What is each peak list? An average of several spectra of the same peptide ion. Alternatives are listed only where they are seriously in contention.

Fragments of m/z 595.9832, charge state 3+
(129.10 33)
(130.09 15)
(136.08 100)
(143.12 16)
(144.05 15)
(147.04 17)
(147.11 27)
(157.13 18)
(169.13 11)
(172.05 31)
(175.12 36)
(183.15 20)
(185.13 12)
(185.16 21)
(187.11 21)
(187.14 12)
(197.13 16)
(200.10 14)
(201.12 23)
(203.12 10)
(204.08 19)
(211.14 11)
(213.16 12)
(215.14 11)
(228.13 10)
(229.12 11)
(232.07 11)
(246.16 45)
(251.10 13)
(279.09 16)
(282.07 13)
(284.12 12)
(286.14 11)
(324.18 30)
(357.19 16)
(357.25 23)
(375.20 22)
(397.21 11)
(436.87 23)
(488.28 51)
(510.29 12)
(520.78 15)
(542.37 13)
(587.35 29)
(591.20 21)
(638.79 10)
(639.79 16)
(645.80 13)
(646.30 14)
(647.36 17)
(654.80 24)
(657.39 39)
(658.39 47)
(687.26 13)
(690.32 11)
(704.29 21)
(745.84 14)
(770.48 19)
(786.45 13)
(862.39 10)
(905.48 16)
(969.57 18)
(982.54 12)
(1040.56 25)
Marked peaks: 129.10 -> y1-H2O | 130.09 -> y1-NH3 | 147.11 -> y1 | 204.08 -> a2 | 232.07 -> b2 | 357.25 -> y3 | 542.37 -> y5 | 591.20 -> b5 | 657.39 -> y6 | 687.26 -> b6-NH3 | 704.29 -> b6 | 770.48 -> y7 | 969.57 -> y9
Best match: C[Carbamidomethyl]AMNNILAQIN[Deamidated]GKPLK, firm, 99%
Modifications: carbamidomethylation on C1 and deamidation on N11; Monoisotopic mass: 1784.9277 Da

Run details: The sample was taken from Escherichia coli. Fragmentation was done with HCD.